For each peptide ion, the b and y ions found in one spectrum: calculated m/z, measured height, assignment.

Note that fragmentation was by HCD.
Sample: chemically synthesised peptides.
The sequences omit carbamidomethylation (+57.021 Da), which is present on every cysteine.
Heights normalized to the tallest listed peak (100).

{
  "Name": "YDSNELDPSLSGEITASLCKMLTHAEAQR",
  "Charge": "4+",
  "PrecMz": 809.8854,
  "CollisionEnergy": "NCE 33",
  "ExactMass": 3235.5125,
  "ms2": [[175.119,31.45,"y1"],[279.098,48.10,"b2"],[356.180,14.36,"y6++"],[366.130,11.94,"b3"],[374.215,14.28,"y3"],[480.173,10.19,"b4"],[503.257,13.13,"y4"],[539.273,12.23,"y14+++"],[572.956,13.26,"y15+++"],[574.294,27.34,"y5"],[609.215,19.93,"b5"],[610.650,13.28,"y16+++"],[672.829,12.20,"y11++"],[701.682,15.39,"y19+++"],[711.353,19.09,"y6"],[729.371,30.03,"y12++"],[739.377,10.29,"y20+++"],[768.388,12.00,"y21+++"],[772.887,32.96,"y13++"],[800.739,100.00,"y22+++"],[808.406,35.42,"y14++"],[812.401,35.77,"y7"],[837.326,19.20,"b7"],[839.081,20.58,"y23+++"],[858.930,72.36,"y15++"],[915.472,50.44,"y16++"],[925.485,34.35,"y8"],[979.993,14.23,"y17++"],[1008.504,59.42,"y18++"],[1052.020,98.19,"y19++"],[1056.526,21.89,"y9"],[1108.562,31.35,"y20++"],[1152.078,15.67,"y21++"],[1200.604,36.13,"y22++"]]
}

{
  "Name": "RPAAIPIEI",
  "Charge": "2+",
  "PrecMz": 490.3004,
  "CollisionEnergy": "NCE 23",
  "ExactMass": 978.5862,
  "ms2": [[132.102,29.25,"y1"],[254.161,0.71,"b2"],[255.163,0.97,"b5++"],[261.145,23.65,"y2"],[303.690,49.85,"b6++"],[360.232,9.28,"b7++"],[374.229,0.58,"y3"],[396.235,3.80,"b4"],[424.753,36.06,"b8++"],[471.281,29.83,"y4"],[509.319,87.30,"b5"],[584.365,1.77,"y5"],[606.372,1.07,"b6"],[719.456,100.00,"b7"],[848.499,65.97,"b8"]]
}

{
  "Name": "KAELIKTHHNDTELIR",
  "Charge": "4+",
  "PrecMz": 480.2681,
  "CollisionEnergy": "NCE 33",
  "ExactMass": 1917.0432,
  "ms2": [[144.605,0.53,"y2++"],[175.119,65.99,"y1"],[200.139,6.66,"b2"],[201.147,8.03,"y3++"],[265.668,0.59,"y4++"],[288.203,62.76,"y2"],[316.192,1.99,"y5++"],[329.182,9.40,"b3"],[353.542,4.01,"b9+++"],[373.706,0.43,"y6++"],[391.556,6.93,"b10+++"],[392.750,1.25,"b7++"],[401.287,100.00,"y3"],[412.542,3.44,"y10+++"],[429.898,20.32,"b11+++"],[442.266,22.92,"b4"],[455.241,6.08,"y11+++"],[461.279,12.97,"b8++"],[463.581,4.56,"b12+++"],[492.935,2.23,"y12+++"],[499.257,39.22,"y8++"],[506.595,2.73,"b13+++"],[529.809,5.71,"b9++"],[530.330,58.40,"y4"],[530.630,7.12,"y13+++"],[555.350,8.50,"b5"],[567.786,17.26,"y9++"],[573.644,5.54,"y14+++"],[597.323,21.81,"y15+++"],[618.310,23.68,"y10++"],[631.377,36.52,"y5"],[644.344,5.23,"b11++"],[682.357,22.94,"y11++"],[694.868,2.39,"b12++"],[738.900,9.87,"y12++"],[746.404,15.88,"y6"],[759.389,3.71,"b13++"],[795.442,7.59,"y13++"],[859.963,0.73,"y14++"],[860.447,18.40,"y7"],[997.506,9.51,"y8"]]
}

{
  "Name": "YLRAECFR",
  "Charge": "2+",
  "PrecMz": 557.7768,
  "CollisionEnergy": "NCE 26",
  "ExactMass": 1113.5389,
  "ms2": [[175.119,77.39,"y1"],[277.155,41.41,"b2"],[322.187,11.32,"y2"],[397.187,5.02,"b6++"],[419.703,28.93,"y6++"],[433.256,47.17,"b3"],[476.245,13.60,"y7++"],[482.218,80.52,"y3"],[504.293,3.62,"b4"],[611.261,26.95,"y4"],[633.336,87.70,"b5"],[682.298,100.00,"y5"],[793.366,37.57,"b6"],[940.435,47.51,"b7"]]
}

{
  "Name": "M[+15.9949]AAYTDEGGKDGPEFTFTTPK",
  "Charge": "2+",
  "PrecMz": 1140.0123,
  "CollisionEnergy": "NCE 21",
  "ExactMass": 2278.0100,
  "ms2": [[219.080,17.02,"b2"],[244.166,68.51,"y2"],[290.117,22.46,"b3"],[345.213,24.44,"y3"],[446.261,14.48,"y4"],[453.180,13.59,"b4"],[554.228,11.47,"b5"],[593.329,10.26,"y5"],[669.255,31.88,"b6"],[694.377,17.72,"y6"],[798.297,17.57,"b7"],[841.445,27.59,"y7"],[855.319,12.38,"b8"],[913.926,11.57,"y17++"],[995.457,22.34,"y18++"],[1018.433,11.51,"b19++"],[1030.976,22.01,"y19++"],[1040.435,25.93,"b10"],[1124.562,92.29,"y10"],[1155.462,100.00,"b11"],[1239.589,42.87,"y11"],[1481.727,24.32,"y14"],[1610.770,24.73,"y15"]]
}

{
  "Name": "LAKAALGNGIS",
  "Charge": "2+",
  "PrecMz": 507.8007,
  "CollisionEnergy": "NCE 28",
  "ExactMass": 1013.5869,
  "ms2": [[106.050,11.78,"y1"],[185.128,12.18,"b2"],[219.134,8.74,"y2"],[276.155,2.14,"y3"],[313.223,2.64,"b3"],[370.227,10.30,"b8++"],[384.261,8.84,"b4"],[398.737,51.37,"b9++"],[415.740,0.26,"y9++"],[447.220,4.42,"y5"],[455.298,13.55,"b5"],[560.304,4.00,"y6"],[568.382,17.90,"b6"],[625.403,5.32,"b7"],[631.341,0.91,"y7"],[702.378,1.31,"y8"],[739.446,6.48,"b8"],[796.468,100.00,"b9"],[830.473,8.15,"y9"],[901.510,3.30,"y10"],[909.552,4.94,"b10"]]
}

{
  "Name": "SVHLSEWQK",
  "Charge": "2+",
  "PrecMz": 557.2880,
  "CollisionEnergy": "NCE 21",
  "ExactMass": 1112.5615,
  "ms2": [[147.113,6.38,"y1"],[187.108,2.96,"b2"],[275.171,2.15,"y2"],[324.167,20.40,"b3"],[420.206,0.67,"b7++"],[437.251,10.94,"b4"],[461.251,3.87,"y3"],[464.238,100.00,"y7++"],[513.772,3.22,"y8++"],[524.283,2.77,"b5"],[590.293,3.41,"y4"],[653.325,4.19,"b6"],[677.325,19.75,"y5"],[790.409,24.49,"y6"],[839.405,3.33,"b7"],[927.468,11.33,"y7"],[967.463,7.04,"b8"]]
}

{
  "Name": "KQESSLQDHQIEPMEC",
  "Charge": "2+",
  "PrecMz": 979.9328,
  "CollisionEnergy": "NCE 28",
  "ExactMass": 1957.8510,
  "ms2": [[179.048,10.41,"y1"],[257.161,3.77,"b2"],[308.091,17.07,"y2"],[386.203,4.90,"b3"],[439.132,7.78,"y3"],[473.235,1.62,"b4"],[527.252,2.51,"b9++"],[536.184,100.00,"y4"],[560.267,1.68,"b5"],[591.281,10.07,"b10++"],[647.823,5.77,"b11++"],[665.227,12.26,"y5"],[673.352,3.95,"b6"],[712.344,24.05,"b12++"],[760.871,9.83,"b13++"],[778.311,1.70,"y6"],[801.410,5.96,"b7"],[826.391,14.86,"b14++"],[890.912,26.12,"b15++"],[906.370,1.96,"y7"],[915.885,0.63,"y15++"],[916.437,9.95,"b8"],[1043.428,5.91,"y8"],[1053.496,11.98,"b9"],[1158.455,2.71,"y9"],[1181.555,12.73,"b10"],[1286.514,2.54,"y10"],[1294.639,19.87,"b11"],[1399.598,1.21,"y11"],[1423.681,55.22,"b12"],[1486.630,1.53,"y12"],[1573.662,2.56,"y13"],[1651.774,2.07,"b14"],[1702.705,3.40,"y14"],[1780.817,1.06,"b15"],[1830.763,0.58,"y15"]]
}

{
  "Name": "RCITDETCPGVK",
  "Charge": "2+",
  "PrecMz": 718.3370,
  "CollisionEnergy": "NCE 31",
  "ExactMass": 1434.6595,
  "ms2": [[147.113,36.21,"y1"],[246.181,15.48,"y2"],[303.203,5.31,"y3"],[317.139,2.71,"b2"],[388.174,2.47,"b6++"],[400.255,100.00,"y4"],[430.223,2.74,"b3"],[438.698,6.99,"b7++"],[518.713,4.84,"b8++"],[531.271,4.84,"b4"],[560.286,8.98,"y5"],[567.239,0.87,"b9++"],[595.750,8.17,"b10++"],[645.284,3.21,"b11++"],[646.298,43.09,"b5"],[661.334,9.14,"y6"],[775.340,24.90,"b6"],[790.376,16.83,"y7"],[876.388,29.57,"b7"],[905.403,2.20,"y8"],[1006.451,4.15,"y9"],[1036.419,85.60,"b8"],[1119.535,3.03,"y10"],[1190.493,38.01,"b10"],[1279.566,4.62,"y11"],[1289.561,23.69,"b11"]]
}

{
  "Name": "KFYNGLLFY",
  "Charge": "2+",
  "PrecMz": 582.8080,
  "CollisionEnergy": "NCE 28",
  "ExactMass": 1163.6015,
  "ms2": [[182.081,63.72,"y1"],[276.171,1.37,"b2"],[329.150,52.64,"y2"],[362.195,2.76,"b6++"],[418.737,2.47,"b7++"],[439.234,2.15,"b3"],[442.234,1.66,"y3"],[492.271,1.35,"b8++"],[553.277,1.15,"b4"],[610.298,6.68,"b5"],[723.382,30.03,"b6"],[836.466,100.00,"b7"],[983.535,50.54,"b8"]]
}

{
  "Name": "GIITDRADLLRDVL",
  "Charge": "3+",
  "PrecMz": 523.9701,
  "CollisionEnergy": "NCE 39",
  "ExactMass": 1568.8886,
  "ms2": [[132.102,4.78,"y1"],[171.113,14.22,"b2"],[231.170,1.21,"y2"],[284.197,1.35,"b3"],[502.298,3.71,"y4"],[535.819,24.83,"y9++"],[593.333,10.49,"y10++"],[612.857,0.89,"b11++"],[615.382,6.60,"y5"],[643.857,100.00,"y11++"],[670.370,3.37,"b12++"],[700.399,93.65,"y12++"],[728.466,20.09,"y6"],[843.493,5.48,"y7"],[914.531,8.48,"y8"]]
}

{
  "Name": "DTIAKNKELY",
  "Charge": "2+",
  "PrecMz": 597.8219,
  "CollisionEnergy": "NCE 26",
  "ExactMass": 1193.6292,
  "ms2": [[182.081,100.00,"y1"],[217.082,20.79,"b2"],[295.165,27.64,"y2"],[330.166,19.08,"b3"],[401.203,14.29,"b4"],[489.785,14.51,"y8++"],[540.308,38.16,"y9++"],[794.441,21.08,"y6"],[865.478,42.87,"y7"]]
}

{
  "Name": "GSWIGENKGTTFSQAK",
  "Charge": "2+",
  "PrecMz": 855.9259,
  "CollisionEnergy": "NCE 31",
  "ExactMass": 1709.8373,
  "ms2": [[147.113,18.70,"y1"],[218.150,28.03,"y2"],[331.140,56.45,"b3"],[346.208,9.27,"y3"],[433.241,23.23,"y4"],[444.224,12.98,"b4"],[501.246,4.36,"b5"],[541.285,5.15,"y10++"],[580.309,11.69,"y5"],[605.807,1.83,"y11++"],[630.288,5.63,"b6"],[634.318,41.70,"y12++"],[681.357,13.24,"y6"],[690.859,47.17,"y13++"],[782.404,9.83,"y7"],[782.873,7.63,"b15++"],[783.899,32.74,"y14++"],[827.415,7.51,"y15++"],[839.426,57.32,"y8"],[872.426,2.13,"b8"],[929.448,2.33,"b9"],[967.521,18.71,"y9"],[1030.495,2.65,"b10"],[1081.564,30.66,"y10"],[1131.543,6.04,"b11"],[1210.606,13.92,"y11"],[1267.628,100.00,"y12"],[1278.611,6.18,"b12"],[1365.643,5.36,"b13"],[1380.712,15.87,"y13"],[1493.702,4.75,"b14"],[1564.739,4.82,"b15"]]
}